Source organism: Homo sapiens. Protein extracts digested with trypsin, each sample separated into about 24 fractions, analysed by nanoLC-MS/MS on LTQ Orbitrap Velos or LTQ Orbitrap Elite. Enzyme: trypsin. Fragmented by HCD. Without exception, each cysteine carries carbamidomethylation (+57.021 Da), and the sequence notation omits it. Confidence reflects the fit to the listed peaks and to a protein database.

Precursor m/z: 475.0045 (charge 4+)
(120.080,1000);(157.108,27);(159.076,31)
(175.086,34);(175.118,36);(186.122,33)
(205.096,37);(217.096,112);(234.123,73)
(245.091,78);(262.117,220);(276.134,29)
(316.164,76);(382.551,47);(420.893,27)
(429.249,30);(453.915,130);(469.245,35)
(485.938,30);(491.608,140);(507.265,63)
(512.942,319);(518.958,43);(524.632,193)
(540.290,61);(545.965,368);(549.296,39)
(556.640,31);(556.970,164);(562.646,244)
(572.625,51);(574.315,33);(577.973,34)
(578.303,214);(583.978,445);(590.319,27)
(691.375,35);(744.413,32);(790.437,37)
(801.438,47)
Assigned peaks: 175.12 [y1 +R]; 691.38 [y5]; 382.55 [y9(3+)]; 420.89 [y10(3+) +D]; 512.94 [y12(3+) +LY]; 545.97 [y13(3+) +V]; 583.98 [y14(3+) +N]; 262.12 [b2 +FN]; 157.11 [y1-H2O]; 245.09 [b2-NH3]; 234.12 [a2]; 120.08 [F immonium]
Possible sequences:
#1 FNVLYDRQGIGRRM[Oxidation]R	99%
Mods: oxidation on M14 | Calculated monoisotopic mass: 1895.9901 Da | Precursor error: -0.6 ppm | Explained intensity: 57% | Bond coverage: 7 of 14 | Source protein: COP9 signalosome complex subunit 6 (COPS6, Q7L5N1) | Neutral mass: 1895.989 Da